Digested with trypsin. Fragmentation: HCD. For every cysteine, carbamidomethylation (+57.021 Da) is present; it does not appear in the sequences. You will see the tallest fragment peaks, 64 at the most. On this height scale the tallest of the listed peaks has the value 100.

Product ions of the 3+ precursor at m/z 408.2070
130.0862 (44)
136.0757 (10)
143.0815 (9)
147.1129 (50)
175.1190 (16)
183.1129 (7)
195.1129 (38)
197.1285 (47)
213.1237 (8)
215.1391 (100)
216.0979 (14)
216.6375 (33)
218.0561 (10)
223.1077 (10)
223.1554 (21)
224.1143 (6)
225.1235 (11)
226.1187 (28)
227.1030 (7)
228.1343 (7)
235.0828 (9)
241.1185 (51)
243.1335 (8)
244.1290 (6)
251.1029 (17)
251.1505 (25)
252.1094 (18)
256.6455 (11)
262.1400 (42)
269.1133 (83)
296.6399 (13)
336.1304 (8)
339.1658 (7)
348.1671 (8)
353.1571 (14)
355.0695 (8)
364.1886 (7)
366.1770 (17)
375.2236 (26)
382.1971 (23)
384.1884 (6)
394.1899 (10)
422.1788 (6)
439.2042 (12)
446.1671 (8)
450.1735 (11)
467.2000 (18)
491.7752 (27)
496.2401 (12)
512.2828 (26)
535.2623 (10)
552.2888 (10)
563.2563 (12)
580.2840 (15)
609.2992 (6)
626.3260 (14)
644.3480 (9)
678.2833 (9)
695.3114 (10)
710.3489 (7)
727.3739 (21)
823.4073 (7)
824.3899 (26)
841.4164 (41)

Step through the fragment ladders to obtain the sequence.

The precursor has m/z 408.2070 and charge 3+, which gives a neutral mass of 1221.599 Da.

y-ion ladder, read starting at the C-terminus, from H2O plus a proton (19.018):
y1 147.1129: +128.0951 = K
y2 262.1400: +115.0271 = D
y3 375.2236: +113.0836 = L/I
y4 512.2828: +137.0592 = H
y5 626.3260: +114.0432 = N
y6 727.3739: +101.0479 = T
y7 841.4164: +114.0425 = N
Intact peptide (MH+) less the final y ion: 381.19 = a stretch of undetermined residues

Reading from the N-terminal end, the b series starts at a proton (1.007):
b2 269.1133: +268.1060 = perhaps H + M (order unknown)
b3 382.1971: +113.0838 = L/I
b4 496.2401: +114.0430 = N

From these steps alone: (268.1060 Da)LNTNHLDK. Leu and Ile weigh the same, so both are written L.

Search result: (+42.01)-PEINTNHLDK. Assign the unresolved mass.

(+42.01)-PE weighs 268.106, for the gap of 268.1060.
Calculated mass 1221.599 Da; observed 1221.599 Da.

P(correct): 0.99
Fragment annotation: 147.1129 (y1); 262.1400 (y2); 375.2236 (y3); 512.2828 (y4); 256.6455 (y4(2+)); 626.3260 (y5); 727.3739 (y6); 364.1886 (y6(2+)); 841.4164 (y7); 269.1133 (b2); 382.1971 (b3); 496.2401 (b4); 130.0862 (y1-NH3); 244.1290 (y2-H2O); 609.2992 (y5-NH3); 710.3489 (y6-NH3); 823.4073 (y7-H2O); 824.3899 (y7-NH3); 251.1029 (b2-H2O); 241.1185 (a2); 215.1391 (int(EI-CO)); 216.0979 (int(NT)); 223.1554 (int(HL-CO)); 224.1143 (int(NH-CO)); 225.1235 (int(EI-H2O)); 228.1343 (int(IN)); 243.1335 (int(EI)); 251.1505 (int(HL)); 252.1094 (int(NH)); 353.1571 (int(TNH)); 366.1770 (int(HLD)); 467.2000 (int(NTNH))